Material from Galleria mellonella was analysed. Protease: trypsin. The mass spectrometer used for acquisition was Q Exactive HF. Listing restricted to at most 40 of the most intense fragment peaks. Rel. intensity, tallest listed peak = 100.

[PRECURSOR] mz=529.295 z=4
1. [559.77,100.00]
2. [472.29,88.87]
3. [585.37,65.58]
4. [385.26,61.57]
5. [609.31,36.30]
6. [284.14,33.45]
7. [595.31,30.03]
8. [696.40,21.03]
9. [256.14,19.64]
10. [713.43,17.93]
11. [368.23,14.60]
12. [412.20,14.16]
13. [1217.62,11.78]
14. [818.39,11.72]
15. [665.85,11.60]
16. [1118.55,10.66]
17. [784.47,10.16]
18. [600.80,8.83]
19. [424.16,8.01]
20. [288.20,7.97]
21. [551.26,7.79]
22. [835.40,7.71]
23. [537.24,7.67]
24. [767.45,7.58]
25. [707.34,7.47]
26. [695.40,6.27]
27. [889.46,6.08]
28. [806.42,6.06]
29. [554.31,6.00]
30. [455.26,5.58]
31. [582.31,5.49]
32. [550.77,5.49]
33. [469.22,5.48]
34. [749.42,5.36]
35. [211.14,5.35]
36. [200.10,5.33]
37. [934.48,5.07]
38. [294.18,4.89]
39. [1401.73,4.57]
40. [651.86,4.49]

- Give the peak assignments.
  y2 +LR: 288.20
y3 +P: 385.26
y4 +S: 472.29
y5 +L: 585.37
y6 +Q: 713.43
y7 +A: 784.47
b2 +PW: 284.14
b3 +Q: 412.20
b4 +G: 469.22
b5 +L: 582.31
b10: 1118.55
b10^2: 559.77
b11 +V: 1217.62
b11^2: 609.31
b12^2 +L: 665.85
b13 +A: 1401.73
y3-17: 368.23
y4-17: 455.26
y6-17: 696.40
y7-17: 767.45
b10-18^2: 550.77
b10-17^2: 551.26
b11-17^2: 600.80
a2: 256.14
a5: 554.31
int(AQ): 200.10
int(PL): 211.14
int(GHND): 424.16

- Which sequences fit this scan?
  PWQGLIGHNDVLAQLSPLR - 99%

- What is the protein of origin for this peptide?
  Transferrin (LOC113509694, Q6UQ29), residues 289 to 307; the same sequence is also encoded elsewhere (other genes: 1).

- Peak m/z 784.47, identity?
  m/z 784.47 is identified as y7, representing the last 7 residues (AQLSPLR), charge 1+.

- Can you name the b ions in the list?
  b2, b3, b4, b5, b10, b11, b12 and b13.

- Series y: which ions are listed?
  y2, y3, y4, y5, y6 and y7.